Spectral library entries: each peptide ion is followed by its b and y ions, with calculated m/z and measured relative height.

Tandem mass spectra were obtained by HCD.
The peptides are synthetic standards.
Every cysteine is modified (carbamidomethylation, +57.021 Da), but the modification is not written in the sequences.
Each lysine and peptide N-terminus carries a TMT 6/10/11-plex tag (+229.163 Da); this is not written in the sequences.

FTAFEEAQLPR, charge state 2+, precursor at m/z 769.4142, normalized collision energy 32
[175.119, 1400] y1
[272.172, 3601] y2
[377.239, 6802] b1
[385.256, 1300] y3
[478.286, 3799] b2
[549.323, 4500] b3
[584.352, 8101] y5
[696.392, 4399] b4
[713.394, 4800] y6
[825.434, 6699] b5
[842.437, 2700] y7
[954.477, 7202] b6
[989.505, 4099] y8
[1025.514, 4399] b7
[1060.542, 4800] y9
[1153.573, 7202] b8
[1161.590, 10000] y10
[1266.657, 4199] b9
[1363.710, 900] b10

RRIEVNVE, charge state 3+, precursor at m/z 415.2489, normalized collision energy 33
[148.060, 1400] y1
[247.129, 200] y2
[392.753, 800] b4 2+
[442.287, 400] b5 2+
[499.309, 10000] b6 2+
[548.843, 300] b7 2+

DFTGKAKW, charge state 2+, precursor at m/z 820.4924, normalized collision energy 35
[345.197, 10000] b1
[492.266, 2500] b2
[495.829, 300] y4 2+
[504.300, 600] b5 2+
[524.339, 1500] y5 2+
[539.818, 800] b6 2+
[562.355, 3301] y2
[574.863, 800] y6 2+
[593.313, 1600] b3
[633.392, 2900] y3
[648.397, 9902] y7 2+
[650.335, 700] b4
[718.447, 5400] b7 2+
[990.650, 600] y4
[1007.593, 2700] b5
[1047.672, 1899] y5
[1078.630, 1600] b6
[1148.719, 1300] y6
[1295.788, 1899] y7

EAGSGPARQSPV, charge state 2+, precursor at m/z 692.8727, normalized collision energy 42
[215.139, 10000] y2
[302.171, 1200] y3
[359.213, 7300] b1
[430.250, 2700] b2
[478.262, 4600] b8 2+
[487.271, 3201] b3
[542.291, 1200] b9 2+
[574.303, 3501] b4
[585.807, 1700] b10 2+
[586.331, 1000] y5
[631.325, 9102] b5
[634.333, 800] b11 2+
[728.378, 500] b6
[754.421, 1200] y7
[799.415, 3401] b7
[811.442, 1500] y8
[898.474, 1000] y9
[955.496, 2900] y10
[1026.533, 5098] y11

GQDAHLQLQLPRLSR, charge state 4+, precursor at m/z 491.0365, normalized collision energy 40
[175.119, 1600] y1
[262.151, 300] y2
[287.192, 500] b1
[314.698, 400] y5 2+
[369.690, 1700] b5 2+
[371.240, 200] y6 2+
[375.235, 500] y3
[415.250, 1200] b2
[426.232, 500] b6 2+
[435.269, 400] y7 2+
[454.277, 600] y11 3+
[490.262, 1000] b7 2+
[491.811, 1300] y8 2+
[530.277, 10000] b3
[555.841, 3000] y9 2+
[601.314, 5000] b4
[612.383, 4600] y10 2+
[628.389, 500] y5
[680.912, 400] y11 2+
[716.431, 200] y12 2+
[738.373, 500] b5
[741.473, 200] y6
[773.944, 100] y13 2+
[851.457, 100] b6
[869.532, 200] y7
[982.616, 200] y8

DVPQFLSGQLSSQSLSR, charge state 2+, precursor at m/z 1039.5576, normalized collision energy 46
[175.119, 900] y1
[262.151, 200] y2
[345.197, 10000] b1
[375.235, 100] y3
[444.266, 1600] b2
[462.267, 300] y4
[541.318, 300] b3
[590.326, 100] y5
[669.377, 800] b4
[677.358, 200] y6
[764.390, 200] y7
[816.445, 500] b5
[877.474, 100] y8
[929.529, 200] b6
[1062.554, 200] y10
[1149.586, 200] y11
[1262.670, 100] y12

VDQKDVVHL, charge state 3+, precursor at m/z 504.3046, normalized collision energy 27
[269.161, 2800] y2
[368.229, 300] y3
[444.266, 400] b2
[465.295, 200] b4 2+
[467.298, 500] y4
[522.808, 2700] b5 2+
[534.324, 300] y7 2+
[572.342, 2800] b6 2+
[621.877, 10000] b7 2+
[690.406, 400] b8 2+

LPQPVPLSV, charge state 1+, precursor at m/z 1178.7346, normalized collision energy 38
[205.118, 600] y2
[318.202, 300] y3
[343.254, 10000] b1
[415.255, 4199] y4
[440.307, 1500] b2
[514.324, 200] y5
[568.366, 7100] b3
[611.376, 500] y6
[665.418, 1000] b4
[764.487, 1500] b5
[836.488, 200] y8
[974.624, 100] b7

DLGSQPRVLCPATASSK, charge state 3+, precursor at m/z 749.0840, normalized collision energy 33
[345.197, 9092] b1
[376.276, 3408] y1
[458.281, 2046] b2
[463.308, 3181] y2
[492.277, 2273] b7 2+
[515.303, 2273] b3
[541.811, 454] b8 2+
[550.340, 4773] y3
[598.353, 909] b9 2+
[602.335, 3408] b4
[621.377, 3408] y4
[678.369, 1364] b10 2+
[722.425, 3635] y5
[726.895, 682] b11 2+
[730.393, 10000] b5
[758.429, 1364] y12 2+
[762.414, 1364] b12 2+
[793.462, 1591] y6
[812.938, 1818] b13 2+
[822.459, 227] y13 2+
[827.446, 454] b6
[848.456, 1136] b14 2+
[890.514, 6592] y7
[891.972, 682] b15 2+
[894.485, 1364] y15 2+
[935.488, 682] b16 2+
[951.027, 4092] y16 2+
[983.547, 682] b7
[1050.545, 2046] y8
[1082.616, 227] b8
[1163.629, 909] y9
[1195.700, 227] b9
[1262.698, 454] y10
[1355.730, 227] b10
[1523.820, 227] b12
[1695.905, 227] b14

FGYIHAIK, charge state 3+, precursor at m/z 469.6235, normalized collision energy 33
[349.232, 3899] y4 2+
[376.276, 4600] y1
[377.239, 200] b1
[405.774, 200] y5 2+
[424.237, 5298] b5 2+
[434.260, 1100] b2
[459.755, 2000] b6 2+
[489.360, 7402] y2
[515.816, 200] y7 2+
[516.297, 200] b7 2+
[560.397, 10000] y3
[597.323, 7900] b3
[697.456, 1500] y4
[710.407, 9902] b4
[847.466, 200] b5